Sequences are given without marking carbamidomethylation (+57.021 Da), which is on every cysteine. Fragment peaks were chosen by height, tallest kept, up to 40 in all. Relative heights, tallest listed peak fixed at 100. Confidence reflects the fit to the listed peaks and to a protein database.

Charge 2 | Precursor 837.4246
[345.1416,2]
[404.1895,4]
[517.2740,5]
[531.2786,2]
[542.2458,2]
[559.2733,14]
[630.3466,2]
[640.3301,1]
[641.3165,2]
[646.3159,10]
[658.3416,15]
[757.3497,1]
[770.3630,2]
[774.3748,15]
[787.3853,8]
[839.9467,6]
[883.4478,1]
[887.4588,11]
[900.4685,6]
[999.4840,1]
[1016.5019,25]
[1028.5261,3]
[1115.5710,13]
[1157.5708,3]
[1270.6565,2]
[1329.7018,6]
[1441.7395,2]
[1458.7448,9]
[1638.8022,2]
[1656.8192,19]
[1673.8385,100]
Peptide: TNEK[hydroxyisobutyryl]VELQELNDR
Match confidence: 0.90
Mods: hydroxyisobutyrylation on K4
Precursor error: +4.7 ppm
Backbone bonds with an ion: 9 of 12
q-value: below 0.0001
Observed mass: 1672.835 Da
Order taken from the database: T1-N2, N11-R13
Marked peaks:
b(3) 345.1416
y(3) 404.1895
y(4) 517.2740
a(4) 531.2786
b(4)-NH3 542.2458
b(4) 559.2733
a(5) 630.3466
b(5)-H2O 640.3301
b(5)-NH3 641.3165
y(5) 646.3159
b(5) 658.3416
y(6)-NH3 757.3497
b(6)-NH3 770.3630
y(6) 774.3748
b(6) 787.3853
b(7)-NH3 883.4478
y(7) 887.4588
b(7) 900.4685
y(8)-NH3 999.4840
y(8) 1016.5019
b(8) 1028.5261
y(9) 1115.5710
b(9) 1157.5708
b(10) 1270.6565
y(10) 1329.7018
y(11) 1458.7448
parent 1673.8385

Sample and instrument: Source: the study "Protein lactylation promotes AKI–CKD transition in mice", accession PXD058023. The specimen is from Mus musculus. Conditions of this sample: material: kidney. Protease used: trypsin. Data were collected on timsTOF Pro. The software merged each recognised isotope cluster into one peak at charge 1.